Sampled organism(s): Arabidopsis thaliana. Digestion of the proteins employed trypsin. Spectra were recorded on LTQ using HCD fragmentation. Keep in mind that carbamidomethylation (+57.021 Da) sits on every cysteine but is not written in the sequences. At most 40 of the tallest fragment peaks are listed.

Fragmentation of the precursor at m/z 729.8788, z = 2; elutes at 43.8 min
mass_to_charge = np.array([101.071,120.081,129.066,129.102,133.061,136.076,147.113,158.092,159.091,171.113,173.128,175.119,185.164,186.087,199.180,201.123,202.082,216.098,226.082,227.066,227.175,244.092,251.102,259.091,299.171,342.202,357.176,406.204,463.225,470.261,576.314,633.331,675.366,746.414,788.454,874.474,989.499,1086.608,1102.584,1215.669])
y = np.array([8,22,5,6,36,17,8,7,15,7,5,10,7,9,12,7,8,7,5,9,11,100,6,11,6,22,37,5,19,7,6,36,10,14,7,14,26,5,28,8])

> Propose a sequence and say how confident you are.
1. DQILDQLGLGGSSR (confidence 0.99)

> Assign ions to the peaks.
immonium Q at 101.07; y1-NH3 at 158.09; int LG at 171.11; y1 at 175.12; int IL-CO at 199.18; int GGS at 202.08; a2 at 216.10; b2-H2O at 226.08; b2-NH3 at 227.07; int IL at 227.18; b2 at 244.09; int QLG at 299.17; int ILD at 342.20; b3 at 357.18; y4 at 406.20; y5 at 463.23; b4 at 470.26; y6 at 576.31; y7 at 633.33; y8 at 746.41; y9 at 874.47; y10 at 989.50; y11 at 1102.58; y12 at 1215.67

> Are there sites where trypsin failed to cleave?
No.